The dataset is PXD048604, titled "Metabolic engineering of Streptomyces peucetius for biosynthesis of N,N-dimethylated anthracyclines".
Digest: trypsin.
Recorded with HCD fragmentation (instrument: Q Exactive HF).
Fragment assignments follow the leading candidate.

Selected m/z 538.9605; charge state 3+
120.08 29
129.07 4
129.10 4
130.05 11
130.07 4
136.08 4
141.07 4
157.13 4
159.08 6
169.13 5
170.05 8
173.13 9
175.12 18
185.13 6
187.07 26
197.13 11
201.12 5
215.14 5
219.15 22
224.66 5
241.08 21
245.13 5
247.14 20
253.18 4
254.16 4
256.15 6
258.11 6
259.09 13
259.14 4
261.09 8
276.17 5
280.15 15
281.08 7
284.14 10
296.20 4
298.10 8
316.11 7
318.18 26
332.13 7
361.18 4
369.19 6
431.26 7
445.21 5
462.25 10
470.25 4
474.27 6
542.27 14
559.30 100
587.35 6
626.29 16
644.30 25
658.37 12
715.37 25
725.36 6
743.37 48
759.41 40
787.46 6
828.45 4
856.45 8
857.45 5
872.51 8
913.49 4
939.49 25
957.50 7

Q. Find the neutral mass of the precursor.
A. The calculation (m/z − 1.00728) × 3 returns 1613.860 Da.

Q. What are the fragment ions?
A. 175.12 = y(1) +R | 276.17 = y(2) +T | 462.25 = y(3) +W | 559.30 = y(4) +P | 280.15 = y(4)^2 | 658.37 = y(5) +V | 759.41 = y(6) +T | 872.51 = y(7) +I | 254.16 = b(2) +RP | 369.19 = b(3) +D | 644.30 = b(6) +STS | 743.37 = b(7) +V | 856.45 = b(8) +I | 957.50 = b(9) +T | 259.14 = y(2)-17 | 445.21 = y(3)-17 | 542.27 = y(4)-17 | 626.29 = b(6)-18 | 725.36 = b(7)-18 | 939.49 = b(9)-18 | 470.25 = b(9)-18^2 | 715.37 = a(7) | 169.13 = int(VP-28) | 173.13 = int(TV-28) | 197.13 = int(VP) | 201.12 = int(TV) | 215.14 = int(IT) | 256.15 = int(PW-28) | 284.14 = int(PW)

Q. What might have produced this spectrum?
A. RPDSTSVITVPWTR
Match confidence: 99%
Alternatives: -